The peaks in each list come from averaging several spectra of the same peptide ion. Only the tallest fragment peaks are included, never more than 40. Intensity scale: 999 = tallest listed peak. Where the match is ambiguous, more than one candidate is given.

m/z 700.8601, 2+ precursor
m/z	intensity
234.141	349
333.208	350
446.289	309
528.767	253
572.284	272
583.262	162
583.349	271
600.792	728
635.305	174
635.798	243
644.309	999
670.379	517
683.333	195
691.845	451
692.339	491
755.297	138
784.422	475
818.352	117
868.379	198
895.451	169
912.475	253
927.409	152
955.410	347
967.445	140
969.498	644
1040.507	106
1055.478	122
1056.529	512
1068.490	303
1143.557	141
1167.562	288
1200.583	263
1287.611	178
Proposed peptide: LSGSSGQNSHLVSK
Est. probability: 99%
Also possible: -
Formula: C57H97N19O22; Monoisotopic mass: 1399.7056 Da; Explained intensity: 91%; Backbone bonds with an ion: 12 of 13; Residues the ladder does not order: S13-K14
Marked peaks: y2+ at 234.14; y3+ at 333.21; y4+ at 446.29; y5+ at 583.35; y6+ at 670.38; y7+ at 784.42; y8+ at 912.48; y9+ at 969.50; y10+ at 1056.53; y10++ at 528.77; y11+ at 1143.56; y11++ at 572.28; y12+ at 1200.58; y12++ at 600.79; y13+ at 1287.61; y13++ at 644.31; b9+ at 818.35; b10+ at 955.41; b11+ at 1068.49; b12+ at 1167.56; y8-NH3+ at 895.45; y13-H2O++ at 635.31; y13-NH3++ at 635.80; a10+ at 927.41; a11+ at 1040.51; precursor-H2O++ at 691.85; precursor-NH3++ at 692.34

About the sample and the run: Sample: Zea mays. The method of fragmentation was CID.